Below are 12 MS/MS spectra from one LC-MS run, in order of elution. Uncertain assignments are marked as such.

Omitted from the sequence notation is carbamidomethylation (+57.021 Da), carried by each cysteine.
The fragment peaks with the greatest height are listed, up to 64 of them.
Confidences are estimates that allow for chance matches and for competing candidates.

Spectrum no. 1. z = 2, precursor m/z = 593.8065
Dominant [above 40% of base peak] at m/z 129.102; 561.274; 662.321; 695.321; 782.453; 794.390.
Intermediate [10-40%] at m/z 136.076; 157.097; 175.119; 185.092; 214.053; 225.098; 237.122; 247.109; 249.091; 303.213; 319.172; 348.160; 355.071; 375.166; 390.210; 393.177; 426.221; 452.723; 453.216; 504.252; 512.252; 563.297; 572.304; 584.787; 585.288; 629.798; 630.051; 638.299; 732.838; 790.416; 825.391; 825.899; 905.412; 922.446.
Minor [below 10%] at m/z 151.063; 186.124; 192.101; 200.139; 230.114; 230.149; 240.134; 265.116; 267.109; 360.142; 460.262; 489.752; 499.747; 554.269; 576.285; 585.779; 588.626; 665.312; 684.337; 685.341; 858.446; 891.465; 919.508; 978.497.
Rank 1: no reliable match

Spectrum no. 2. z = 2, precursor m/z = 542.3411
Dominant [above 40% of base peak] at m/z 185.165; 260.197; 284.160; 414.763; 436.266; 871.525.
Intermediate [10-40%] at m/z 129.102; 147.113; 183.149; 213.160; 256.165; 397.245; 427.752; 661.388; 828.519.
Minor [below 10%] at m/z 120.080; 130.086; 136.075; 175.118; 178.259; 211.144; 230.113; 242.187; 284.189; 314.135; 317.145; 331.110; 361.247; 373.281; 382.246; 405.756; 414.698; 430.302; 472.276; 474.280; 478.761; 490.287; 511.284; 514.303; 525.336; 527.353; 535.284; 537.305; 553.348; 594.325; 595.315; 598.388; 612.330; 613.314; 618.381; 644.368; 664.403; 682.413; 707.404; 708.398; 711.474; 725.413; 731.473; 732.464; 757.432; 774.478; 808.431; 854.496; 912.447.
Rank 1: LVPLK[Carbamyl]ETIK (90%)
Interpreted peaks:
mz,ion
147.113,y1
260.197,y2
361.247,y3
490.287,y4
661.388,y5
774.478,y6
871.525,y7
436.266,y7 2+
213.160,b2
129.102,y1-H2O
130.086,y1-NH3
242.187,y2-H2O
472.276,y4-H2O
644.368,y5-NH3
854.496,y7-NH3
427.752,y7-NH3 2+
185.165,a2
183.149,internal-PL-CO
211.144,internal-PL
382.246,internal-PLK[Carbamyl]
511.284,internal-PLK[Carbamyl]E

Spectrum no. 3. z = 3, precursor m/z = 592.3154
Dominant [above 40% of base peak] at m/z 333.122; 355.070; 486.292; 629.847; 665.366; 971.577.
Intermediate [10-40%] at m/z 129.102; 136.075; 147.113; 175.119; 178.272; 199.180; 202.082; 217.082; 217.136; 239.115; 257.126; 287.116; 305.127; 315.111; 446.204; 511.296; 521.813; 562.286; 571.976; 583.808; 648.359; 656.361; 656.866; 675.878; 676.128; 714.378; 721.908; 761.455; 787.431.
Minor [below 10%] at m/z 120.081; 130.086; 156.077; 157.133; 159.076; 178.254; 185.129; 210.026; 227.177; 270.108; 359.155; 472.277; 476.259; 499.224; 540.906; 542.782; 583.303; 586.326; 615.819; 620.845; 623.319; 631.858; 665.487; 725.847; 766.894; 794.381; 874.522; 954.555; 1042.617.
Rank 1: [Carbamyl]-GTMIASEAPLLHHQVK (85%)
Interpreted peaks:
mz,ion
147.113,y1
511.296,y4
648.359,y5
874.522,y7
971.577,y8
486.292,y8 2+
1042.617,y9
521.813,y9 2+
586.326,y10 2+
629.847,y11 2+
665.366,y12 2+
721.908,y13 2+
787.431,y14 2+
202.082,b2
333.122,b3
446.204,b4
129.102,y1-H2O
130.086,y1-NH3
954.555,y8-NH3
620.845,y11-H2O 2+
656.361,y12-H2O 2+
315.111,b3-H2O
305.127,a3
157.133,internal-IA-CO
159.076,internal-AS
185.129,internal-IA
199.180,internal-LL-CO
217.082,internal-SE
227.177,internal-LL
359.155,internal-ASEA
656.866,y12-H2O 2+ iso1

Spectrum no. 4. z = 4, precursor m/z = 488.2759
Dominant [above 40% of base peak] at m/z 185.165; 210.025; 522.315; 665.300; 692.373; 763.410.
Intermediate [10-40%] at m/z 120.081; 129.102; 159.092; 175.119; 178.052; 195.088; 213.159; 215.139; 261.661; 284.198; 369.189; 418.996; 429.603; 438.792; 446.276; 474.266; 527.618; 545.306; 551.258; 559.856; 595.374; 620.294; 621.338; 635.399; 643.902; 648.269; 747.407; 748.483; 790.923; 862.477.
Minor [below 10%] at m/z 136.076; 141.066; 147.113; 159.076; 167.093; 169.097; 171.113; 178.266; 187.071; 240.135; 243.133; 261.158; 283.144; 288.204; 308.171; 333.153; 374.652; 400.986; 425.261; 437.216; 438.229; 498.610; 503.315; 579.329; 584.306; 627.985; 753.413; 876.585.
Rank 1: LFLGYALIIFEM[Oxidation]PHLR via the M+1 peak (45%)
Interpreted peaks:
mz,ion
175.119,y1
288.204,y2
425.261,y3
522.315,y4
261.661,y4 2+
261.158,b2
120.081,Imm-F
136.076,Imm-Y

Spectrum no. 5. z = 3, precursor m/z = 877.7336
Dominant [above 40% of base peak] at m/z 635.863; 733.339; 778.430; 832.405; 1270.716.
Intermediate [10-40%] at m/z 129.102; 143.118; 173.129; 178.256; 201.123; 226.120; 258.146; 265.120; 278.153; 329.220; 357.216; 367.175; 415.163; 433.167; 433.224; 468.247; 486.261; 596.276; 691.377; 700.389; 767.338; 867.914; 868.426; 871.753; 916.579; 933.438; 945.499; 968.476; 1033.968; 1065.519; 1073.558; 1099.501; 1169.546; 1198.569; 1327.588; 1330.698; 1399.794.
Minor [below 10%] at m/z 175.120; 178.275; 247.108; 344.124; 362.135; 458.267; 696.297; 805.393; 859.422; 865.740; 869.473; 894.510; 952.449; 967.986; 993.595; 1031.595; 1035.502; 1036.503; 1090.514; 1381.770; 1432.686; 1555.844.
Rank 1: GIDSEGHAANFVETEQIVHYSGNR via the M+1 peak (80%) or GIDSEGHAAN[Deamidated]FVETEQIVHYSGNR (5%)
Interpreted peaks, taking the likeliest candidate:
mz,ion
175.120,y1
433.224,y4
596.276,y5
733.339,y6
367.175,y6 2+
832.405,y7
945.499,y8
1073.558,y9
1432.686,y12
967.986,y17 2+
1036.503,y18 2+
696.297,b7
767.338,b8
1099.501,b11
1198.569,b12
1327.588,b13
1090.514,b20-H2O 2+
143.118,a2
258.146,a3
871.753,precursor-NH3 3+

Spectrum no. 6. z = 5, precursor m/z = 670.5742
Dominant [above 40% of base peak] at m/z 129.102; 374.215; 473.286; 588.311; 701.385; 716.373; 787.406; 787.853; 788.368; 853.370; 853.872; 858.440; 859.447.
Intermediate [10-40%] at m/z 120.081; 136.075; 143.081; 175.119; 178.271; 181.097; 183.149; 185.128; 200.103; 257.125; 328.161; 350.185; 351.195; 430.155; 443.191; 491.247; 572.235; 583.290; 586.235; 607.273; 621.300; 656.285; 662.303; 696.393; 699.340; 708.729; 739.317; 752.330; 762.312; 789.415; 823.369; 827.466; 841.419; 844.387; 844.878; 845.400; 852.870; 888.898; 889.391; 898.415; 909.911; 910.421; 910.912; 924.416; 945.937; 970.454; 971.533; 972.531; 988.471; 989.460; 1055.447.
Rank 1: [Carbamyl]-IGPKKPLPDHVSIVEPKDEILPTTPISEQK (20%) or IGPK[Carbamyl]KPLPDHVSIVEPKDEILPTTPISEQK (5%)
Interpreted peaks, taking the likeliest candidate:
mz,ion
491.247,y4
701.385,y6
351.195,y6 2+
827.466,b15 2+
129.102,a1

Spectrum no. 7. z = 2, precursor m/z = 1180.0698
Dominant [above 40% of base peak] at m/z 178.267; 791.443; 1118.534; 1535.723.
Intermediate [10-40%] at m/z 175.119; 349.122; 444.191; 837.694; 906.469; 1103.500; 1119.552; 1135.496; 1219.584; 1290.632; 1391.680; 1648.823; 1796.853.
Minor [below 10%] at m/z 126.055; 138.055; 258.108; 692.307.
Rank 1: SCTLTFLGSTATPDDPYEVKR via the M+1 peak (99%)
Interpreted peaks:
mz,ion
175.119,y1
791.443,y6
906.469,y7
1118.534,y9
1219.584,y10
1290.632,y11
1391.680,y12
1535.723,y14
1648.823,y15
349.122,b3
444.191,b4-H2O
692.307,b6-H2O

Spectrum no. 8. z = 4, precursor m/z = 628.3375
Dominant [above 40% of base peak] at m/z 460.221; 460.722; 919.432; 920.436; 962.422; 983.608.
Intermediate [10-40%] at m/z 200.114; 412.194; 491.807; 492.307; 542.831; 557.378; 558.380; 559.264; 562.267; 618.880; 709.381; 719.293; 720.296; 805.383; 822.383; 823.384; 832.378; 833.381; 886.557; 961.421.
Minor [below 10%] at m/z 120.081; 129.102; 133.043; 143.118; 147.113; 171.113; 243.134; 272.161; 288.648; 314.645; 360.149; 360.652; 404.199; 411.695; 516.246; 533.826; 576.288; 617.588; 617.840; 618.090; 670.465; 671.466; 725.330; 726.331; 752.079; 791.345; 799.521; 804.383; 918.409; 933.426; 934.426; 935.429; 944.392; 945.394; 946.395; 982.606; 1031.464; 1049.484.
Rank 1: no confident match

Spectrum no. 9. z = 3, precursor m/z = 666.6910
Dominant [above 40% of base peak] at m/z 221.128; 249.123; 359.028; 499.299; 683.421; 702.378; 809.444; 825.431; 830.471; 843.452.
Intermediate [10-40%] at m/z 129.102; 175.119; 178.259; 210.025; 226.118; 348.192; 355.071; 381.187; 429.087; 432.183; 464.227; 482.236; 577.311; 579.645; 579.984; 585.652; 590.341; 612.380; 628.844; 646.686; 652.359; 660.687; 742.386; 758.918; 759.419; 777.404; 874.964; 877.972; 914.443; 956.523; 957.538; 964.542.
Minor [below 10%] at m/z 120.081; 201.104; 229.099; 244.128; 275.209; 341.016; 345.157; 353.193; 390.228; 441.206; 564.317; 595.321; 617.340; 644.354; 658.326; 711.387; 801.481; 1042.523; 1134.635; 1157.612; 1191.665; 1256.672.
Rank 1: [Carbamyl]-SLHTLFGDKLCAIPNLR (85%)
Interpreted peaks:
mz,ion
175.119,y1
499.299,y4
612.380,y5
683.421,y6
843.452,y7
956.523,y8
1256.672,y11
628.844,y11 2+
702.378,y12 2+
758.918,y13 2+
809.444,y14 2+
877.972,y15 2+
585.652,y15 3+
244.128,b2
381.187,b3
482.236,b4
595.321,b5
742.386,b6
914.443,b8
1042.523,b9
658.326,b11 2+
226.118,b2-H2O
464.227,b4-H2O
577.311,b5-H2O
353.193,a3
660.687,precursor-H2O 3+
345.157,internal-LCA
120.081,Imm-F
759.419,y13 2+ iso1

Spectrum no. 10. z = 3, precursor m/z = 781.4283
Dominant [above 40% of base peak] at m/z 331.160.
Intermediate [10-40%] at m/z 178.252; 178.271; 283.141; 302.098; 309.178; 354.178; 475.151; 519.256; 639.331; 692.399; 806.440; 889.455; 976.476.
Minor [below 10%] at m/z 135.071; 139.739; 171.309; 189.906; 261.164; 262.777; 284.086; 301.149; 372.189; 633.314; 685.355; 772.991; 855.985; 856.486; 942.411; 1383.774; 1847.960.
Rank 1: [Carbamyl]-GISAFLVPMPTPGLTLGKKEDK (40%)
Interpreted peaks:
mz,ion
1383.774,y13
692.399,y13 2+
806.440,y15 2+
855.985,y16 2+
301.149,b3
372.189,b4
519.256,b5
283.141,b3-H2O
354.178,b4-H2O
856.486,y16 2+ iso1

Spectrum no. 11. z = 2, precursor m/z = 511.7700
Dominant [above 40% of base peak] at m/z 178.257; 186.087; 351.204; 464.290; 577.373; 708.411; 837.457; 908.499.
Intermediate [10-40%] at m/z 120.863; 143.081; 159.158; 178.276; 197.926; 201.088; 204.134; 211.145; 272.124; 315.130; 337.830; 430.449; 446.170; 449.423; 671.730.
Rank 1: [Carbamyl]-AAEMLLFGK (85%)
Interpreted peaks:
mz,ion
204.134,y2
351.204,y3
464.290,y4
577.373,y5
708.411,y6
837.457,y7
908.499,y8
186.087,b2
315.130,b3
446.170,b4
201.088,internal-AE

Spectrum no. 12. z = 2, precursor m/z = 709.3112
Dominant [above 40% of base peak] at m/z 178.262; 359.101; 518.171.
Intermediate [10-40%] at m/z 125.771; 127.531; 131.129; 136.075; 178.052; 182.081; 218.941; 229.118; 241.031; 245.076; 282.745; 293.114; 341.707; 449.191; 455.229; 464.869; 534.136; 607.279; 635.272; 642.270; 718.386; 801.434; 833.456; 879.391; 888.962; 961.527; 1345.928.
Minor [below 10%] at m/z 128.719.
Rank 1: [Carbamyl]-GHPNWPFLDEY (35%)
Interpreted peaks:
mz,ion
182.081,y1
449.191,b4
635.272,b5
879.391,b7
293.114,y2-H2O
136.075,Imm-Y

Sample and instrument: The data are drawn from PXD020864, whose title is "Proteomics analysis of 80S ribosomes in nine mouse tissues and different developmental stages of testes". Sampled organism(s): Mus musculus. Experimental condition: material: kidney; time: adult; extract: 80S ribosome (monosome) proteins. The digest was prepared with trypsin. Setup: Orbitrap Fusion Lumos, HCD.